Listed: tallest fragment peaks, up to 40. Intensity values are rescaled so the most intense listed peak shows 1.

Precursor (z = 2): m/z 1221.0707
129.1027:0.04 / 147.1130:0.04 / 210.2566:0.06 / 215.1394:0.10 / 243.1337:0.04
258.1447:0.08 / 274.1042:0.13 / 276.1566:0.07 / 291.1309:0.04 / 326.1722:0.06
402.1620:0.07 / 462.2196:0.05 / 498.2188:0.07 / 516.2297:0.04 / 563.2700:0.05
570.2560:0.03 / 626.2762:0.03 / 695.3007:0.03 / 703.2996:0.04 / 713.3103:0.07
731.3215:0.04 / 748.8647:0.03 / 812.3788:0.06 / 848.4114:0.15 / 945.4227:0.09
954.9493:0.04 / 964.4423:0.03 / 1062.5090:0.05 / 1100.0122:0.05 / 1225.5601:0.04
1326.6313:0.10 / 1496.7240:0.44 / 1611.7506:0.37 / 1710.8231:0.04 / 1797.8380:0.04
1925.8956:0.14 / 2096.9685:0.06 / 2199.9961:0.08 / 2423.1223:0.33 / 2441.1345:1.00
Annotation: y1 = 147.1130, y2 = 276.1566, y4 = 462.2196, y5 = 563.2700, y7 = 848.4114, y9 = 1062.5090, y10 = 1225.5601, y11 = 1326.6313, y13 = 1496.7240, y13++ = 748.8647, y14 = 1611.7506, y15 = 1710.8231, y16 = 1797.8380, y17 = 1925.8956, y20++ = 1100.0122, b2 = 243.1337, b5 = 516.2297, b7 = 731.3215, b9 = 945.4227, y1-H2O = 129.1027, y2-H2O = 258.1447, y17-NH3++ = 954.9493, b3-H2O = 326.1722, b5-H2O = 498.2188, b6-H2O = 626.2762, b7-H2O = 713.3103, b8-H2O = 812.3788, a2 = 215.1394, prec = 2441.1345, int. TGD = 274.1042, int. TGDQ = 402.1620
Rank 1: EITGDQSVN[+0.9840]GITYVDRETGEEK
Probability: 0.99
Modified residues: deamidation on N9; Molecular formula: C101H161N27O43; Error: +1.1 ppm; Intensity explained: 84%; Bond coverage: 14 of 21; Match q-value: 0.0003; Source protein: NADH dehydrogenase (ahpF, P42974); Protein positions: 408-429; Taxon: Bacillus subtilis

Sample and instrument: Taxonomy: Bacillus subtilis subsp. subtilis str. 168. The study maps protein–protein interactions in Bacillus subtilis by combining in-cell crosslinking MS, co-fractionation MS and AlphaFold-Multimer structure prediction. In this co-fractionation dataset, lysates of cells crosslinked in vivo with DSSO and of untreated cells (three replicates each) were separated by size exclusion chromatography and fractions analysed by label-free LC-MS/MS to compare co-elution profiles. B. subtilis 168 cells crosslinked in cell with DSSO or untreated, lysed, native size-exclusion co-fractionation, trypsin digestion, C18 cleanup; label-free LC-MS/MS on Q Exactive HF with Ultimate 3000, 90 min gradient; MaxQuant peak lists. Sample conditions: strain: 168. Peptides were generated by digestion with trypsin.